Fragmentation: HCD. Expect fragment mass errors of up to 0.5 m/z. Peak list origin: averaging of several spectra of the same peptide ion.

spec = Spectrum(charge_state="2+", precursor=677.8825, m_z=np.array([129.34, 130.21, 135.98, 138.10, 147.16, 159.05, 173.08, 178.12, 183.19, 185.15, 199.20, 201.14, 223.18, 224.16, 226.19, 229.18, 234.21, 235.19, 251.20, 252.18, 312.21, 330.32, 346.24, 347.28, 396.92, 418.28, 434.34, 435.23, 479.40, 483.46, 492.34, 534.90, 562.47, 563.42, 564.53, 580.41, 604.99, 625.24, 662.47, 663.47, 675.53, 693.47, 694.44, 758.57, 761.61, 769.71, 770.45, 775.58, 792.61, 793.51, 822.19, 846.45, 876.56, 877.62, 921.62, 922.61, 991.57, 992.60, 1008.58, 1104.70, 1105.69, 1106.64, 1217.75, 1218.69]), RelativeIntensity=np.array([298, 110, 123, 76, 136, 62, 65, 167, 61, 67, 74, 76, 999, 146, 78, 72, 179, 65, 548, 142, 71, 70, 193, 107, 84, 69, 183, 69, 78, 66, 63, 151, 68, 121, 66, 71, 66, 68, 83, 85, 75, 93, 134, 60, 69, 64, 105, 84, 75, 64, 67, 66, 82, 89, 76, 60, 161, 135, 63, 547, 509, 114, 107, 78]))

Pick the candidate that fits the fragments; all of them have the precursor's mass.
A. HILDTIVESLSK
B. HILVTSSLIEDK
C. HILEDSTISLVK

Which one? A, HILDTIVESLSK. b and y ions that find a matching peak: 20 for A, 7 for B and 7 for C.

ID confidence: 99%
Peak labels:
147.16  y1+
234.21  y2+
347.28  y3+
434.34  y4+
563.42  y5+
662.47  y6+
775.58  y7+
876.56  y8+
991.57  y9+
1104.70  y10+
1217.75  y11+
251.20  b2+
479.40  b4+
580.41  b5+
693.47  b6+
792.61  b7+
396.92  b7++
921.62  b8+
1008.58  b9+
330.32  y3-NH3+
758.57  y7-NH3+
346.24  b3-H2O+
562.47  b5-H2O+
675.53  b6-H2O+
223.18  a2+
435.23  y4+ M+1
1218.69  y11+ M+1